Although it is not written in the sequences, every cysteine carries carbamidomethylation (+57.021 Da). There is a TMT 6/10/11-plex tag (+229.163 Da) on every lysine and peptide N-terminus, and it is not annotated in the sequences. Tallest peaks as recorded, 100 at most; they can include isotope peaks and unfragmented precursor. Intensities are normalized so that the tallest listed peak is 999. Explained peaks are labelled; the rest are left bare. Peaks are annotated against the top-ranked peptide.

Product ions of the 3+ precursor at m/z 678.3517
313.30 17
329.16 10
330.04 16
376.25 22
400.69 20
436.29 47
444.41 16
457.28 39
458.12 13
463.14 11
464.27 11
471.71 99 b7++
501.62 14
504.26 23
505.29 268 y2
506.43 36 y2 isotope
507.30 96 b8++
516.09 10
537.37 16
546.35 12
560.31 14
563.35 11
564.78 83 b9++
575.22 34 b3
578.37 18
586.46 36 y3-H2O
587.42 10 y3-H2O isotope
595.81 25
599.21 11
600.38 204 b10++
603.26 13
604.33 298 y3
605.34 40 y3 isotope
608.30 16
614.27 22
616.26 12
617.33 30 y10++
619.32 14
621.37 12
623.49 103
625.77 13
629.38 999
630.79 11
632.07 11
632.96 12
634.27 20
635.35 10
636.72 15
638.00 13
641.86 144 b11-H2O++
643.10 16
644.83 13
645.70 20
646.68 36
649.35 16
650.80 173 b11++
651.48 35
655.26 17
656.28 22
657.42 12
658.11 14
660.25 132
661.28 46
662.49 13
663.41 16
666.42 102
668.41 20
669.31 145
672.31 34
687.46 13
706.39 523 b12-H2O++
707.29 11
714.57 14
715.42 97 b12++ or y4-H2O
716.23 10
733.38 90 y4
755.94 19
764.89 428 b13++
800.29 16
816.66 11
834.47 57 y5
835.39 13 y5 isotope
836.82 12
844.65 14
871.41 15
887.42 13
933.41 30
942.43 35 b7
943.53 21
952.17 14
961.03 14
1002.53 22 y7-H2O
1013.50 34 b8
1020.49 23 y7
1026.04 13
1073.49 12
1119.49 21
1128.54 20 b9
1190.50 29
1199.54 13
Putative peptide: ESEPQAAADATEVKE
ID confidence: 0.99
Theoretical neutral mass: 2032.0366 Da
Precursor mass error: -1.6 ppm
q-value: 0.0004
From protein: Brain acid soluble protein 1 (Basp1, Q05175)
Position in protein: 39-53
Taxon: Rattus norvegicus
Precursor neutral mass: 2032.033 Da
Cleavage: one end was not made by the enzyme

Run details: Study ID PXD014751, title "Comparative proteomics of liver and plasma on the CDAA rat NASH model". The sample was sourced from Rattus norvegicus. Sample details: strain: Han Wistar (RjHan:WI); time: 12 weeks on diet; diet: CDAA and CSAA animals mixed in one TMT plex. Proteins were digested with trypsin. Acquired on Orbitrap Fusion Lumos with CID. Low-resolution MS/MS; allow 0.5 m/z on fragment masses.